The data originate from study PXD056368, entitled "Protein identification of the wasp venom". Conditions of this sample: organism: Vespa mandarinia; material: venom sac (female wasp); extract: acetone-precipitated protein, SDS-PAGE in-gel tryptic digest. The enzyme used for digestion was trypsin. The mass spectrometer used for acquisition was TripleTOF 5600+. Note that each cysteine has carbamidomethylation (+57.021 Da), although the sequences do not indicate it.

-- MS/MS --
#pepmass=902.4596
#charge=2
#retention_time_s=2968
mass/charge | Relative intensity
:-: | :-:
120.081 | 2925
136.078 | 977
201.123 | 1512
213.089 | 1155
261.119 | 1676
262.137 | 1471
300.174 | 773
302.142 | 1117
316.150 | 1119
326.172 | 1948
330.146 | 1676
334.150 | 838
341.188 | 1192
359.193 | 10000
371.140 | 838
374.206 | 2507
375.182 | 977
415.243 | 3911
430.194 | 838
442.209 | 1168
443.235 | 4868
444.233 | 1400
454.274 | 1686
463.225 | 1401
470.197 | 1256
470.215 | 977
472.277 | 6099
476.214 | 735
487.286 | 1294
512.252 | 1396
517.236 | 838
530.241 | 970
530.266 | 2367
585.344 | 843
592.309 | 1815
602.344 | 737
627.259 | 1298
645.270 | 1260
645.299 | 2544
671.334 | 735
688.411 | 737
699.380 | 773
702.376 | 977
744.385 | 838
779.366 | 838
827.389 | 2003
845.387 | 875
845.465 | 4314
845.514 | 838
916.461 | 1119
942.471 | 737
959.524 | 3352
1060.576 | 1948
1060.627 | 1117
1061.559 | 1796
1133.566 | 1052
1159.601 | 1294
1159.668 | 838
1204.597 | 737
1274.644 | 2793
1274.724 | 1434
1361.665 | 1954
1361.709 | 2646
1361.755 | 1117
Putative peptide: (-17.03)-QAFLSDVTNPYILPDK
Estimated probability: 99%
Alternative assignments: none found
Precursor error: -2.4 ppm
Labelled peaks: 120.081 imm(F), 136.078 imm(Y), 201.123 internal LS, 213.089 internal PD, 262.137 y2, 316.150 internal LSD, 326.172 internal LPD, 330.146 b3, 341.188 y3-H2O, 359.193 y3, 374.206 internal PYI, 430.194 internal DVTN, 443.235 b4, 454.274 y4-H2O, 472.277 y4, 476.214 internal TNPY, 512.252 b5-H2O, 530.266 b5, 645.299 b6, 827.389 b8-H2O, 845.387 b8, 845.465 y7, 959.524 y8, 1060.576 y9, 1274.644 y11, 1361.709 y12